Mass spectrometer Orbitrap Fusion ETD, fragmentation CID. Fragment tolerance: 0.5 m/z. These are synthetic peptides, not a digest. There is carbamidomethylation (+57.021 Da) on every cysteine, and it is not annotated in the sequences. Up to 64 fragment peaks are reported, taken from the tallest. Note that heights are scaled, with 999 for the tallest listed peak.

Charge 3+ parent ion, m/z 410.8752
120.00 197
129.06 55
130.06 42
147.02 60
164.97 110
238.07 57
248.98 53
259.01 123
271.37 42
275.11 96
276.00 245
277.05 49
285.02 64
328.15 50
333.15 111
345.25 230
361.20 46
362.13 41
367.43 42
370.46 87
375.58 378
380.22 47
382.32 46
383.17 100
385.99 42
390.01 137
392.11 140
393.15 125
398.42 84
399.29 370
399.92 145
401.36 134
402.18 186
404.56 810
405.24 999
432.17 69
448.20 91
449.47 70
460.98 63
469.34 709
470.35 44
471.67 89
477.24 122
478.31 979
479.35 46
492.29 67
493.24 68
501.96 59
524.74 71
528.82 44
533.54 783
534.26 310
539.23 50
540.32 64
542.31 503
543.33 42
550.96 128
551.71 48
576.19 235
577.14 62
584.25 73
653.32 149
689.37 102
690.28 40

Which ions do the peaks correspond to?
{"y1 +K": 147.02, "y3 +SV": 333.15, "y4 +D": 448.20, "y5 +Q": 576.19, "y6 +L": 689.37, "y6²⁺": 345.25, "y8²⁺ +EH": 478.31, "b2 +FQ": 276.00, "b5²⁺ +EHL": 328.15, "b6²⁺ +Q": 392.11, "b8²⁺ +DS": 493.24, "y1-H2O": 129.06, "b2-NH3": 259.01, "b6-H2O²⁺": 383.17, "y9²⁺ or b4": 542.31, "Imm-F": 120.00, "y5 isotope": 577.14, "y6 isotope": 690.28}

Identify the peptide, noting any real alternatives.
* FQEHLQDSVK: 99%